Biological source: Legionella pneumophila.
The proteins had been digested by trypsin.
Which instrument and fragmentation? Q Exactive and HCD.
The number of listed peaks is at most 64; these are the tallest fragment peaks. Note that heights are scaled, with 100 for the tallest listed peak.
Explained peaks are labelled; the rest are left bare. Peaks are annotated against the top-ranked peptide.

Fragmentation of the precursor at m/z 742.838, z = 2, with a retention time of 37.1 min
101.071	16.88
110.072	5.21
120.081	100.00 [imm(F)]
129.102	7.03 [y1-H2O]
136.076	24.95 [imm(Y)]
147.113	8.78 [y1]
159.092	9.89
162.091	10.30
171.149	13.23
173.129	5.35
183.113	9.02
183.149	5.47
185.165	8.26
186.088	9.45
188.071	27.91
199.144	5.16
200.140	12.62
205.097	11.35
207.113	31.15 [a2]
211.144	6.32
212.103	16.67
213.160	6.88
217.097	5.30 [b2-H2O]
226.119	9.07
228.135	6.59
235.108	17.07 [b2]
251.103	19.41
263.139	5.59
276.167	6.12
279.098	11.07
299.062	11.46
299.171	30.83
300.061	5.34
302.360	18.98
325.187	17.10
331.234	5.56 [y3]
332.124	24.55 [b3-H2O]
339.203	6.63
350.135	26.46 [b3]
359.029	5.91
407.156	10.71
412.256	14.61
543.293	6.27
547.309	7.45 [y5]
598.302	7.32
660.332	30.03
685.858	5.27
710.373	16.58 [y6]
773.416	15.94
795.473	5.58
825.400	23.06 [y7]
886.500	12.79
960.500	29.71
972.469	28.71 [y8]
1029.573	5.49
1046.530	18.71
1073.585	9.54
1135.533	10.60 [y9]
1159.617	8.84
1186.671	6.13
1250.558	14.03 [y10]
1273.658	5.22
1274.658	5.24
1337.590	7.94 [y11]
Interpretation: FSDYFDYSEAIK - 0.99
Formula: C70H93N13O23 | Monoisotopic mass: 1483.6507 Da | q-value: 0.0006 | Observed mass: 1483.661 Da